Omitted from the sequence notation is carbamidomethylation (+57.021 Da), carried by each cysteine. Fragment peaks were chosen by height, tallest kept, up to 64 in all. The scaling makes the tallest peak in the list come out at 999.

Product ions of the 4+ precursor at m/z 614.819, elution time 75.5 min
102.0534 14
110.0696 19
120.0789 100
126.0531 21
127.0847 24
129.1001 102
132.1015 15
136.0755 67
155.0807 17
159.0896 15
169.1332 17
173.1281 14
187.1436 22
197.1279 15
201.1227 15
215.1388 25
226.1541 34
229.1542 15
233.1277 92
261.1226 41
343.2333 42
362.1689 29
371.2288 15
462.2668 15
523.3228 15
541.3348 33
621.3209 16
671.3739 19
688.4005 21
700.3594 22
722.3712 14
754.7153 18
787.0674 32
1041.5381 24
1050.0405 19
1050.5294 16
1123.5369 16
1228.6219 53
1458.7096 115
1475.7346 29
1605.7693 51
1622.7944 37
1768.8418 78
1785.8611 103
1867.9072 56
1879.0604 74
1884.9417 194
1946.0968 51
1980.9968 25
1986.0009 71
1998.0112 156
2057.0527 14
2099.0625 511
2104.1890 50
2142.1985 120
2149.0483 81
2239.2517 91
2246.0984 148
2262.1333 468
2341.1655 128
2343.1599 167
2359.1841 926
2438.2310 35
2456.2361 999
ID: PPYTIVYFPVRGRCEAMRML
Conf.: almost certain
Competing matches: none in contention
Matched intensity: 76%; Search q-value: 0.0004; Protein: Glutathione S-transferase P 1 (Gstp1, P19157); Residues: 2-21; Precursor neutral mass: 2455.247 Da
Marked peaks:
  132.1015 y1+
  621.3209 y5+
  1475.7346 y12+
  1622.7944 y13+
  1785.8611 y14+
  1884.9417 y15+
  1998.0112 y16+
  2099.0625 y17+
  1050.0405 y17++
  700.3594 y17+++
  2262.1333 y18+
  754.7153 y18+++
  2359.1841 y19+
  787.0674 y19+++
  671.3739 b6+
  1458.7096 y12-NH3+
  1605.7693 y13-NH3+
  1768.8418 y14-NH3+
  1867.9072 y15-NH3+
  1980.9968 y16-NH3+
  2341.1655 y19-H2O+
  1228.6219 precursor++
  2456.2361 precursor+
  169.1332 internal PV-CO
  187.1436 internal TI-CO
  197.1279 internal PV
  215.1388 internal TI
  233.1277 internal PY-CO
  261.1226 internal PY
  362.1689 internal PYT
  102.0534 immonium E
  120.0789 immonium F
  136.0755 immonium Y

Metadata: Sample organism: Mus musculus. Digestion enzyme: none used. For these measurements the instrument was Q Exactive.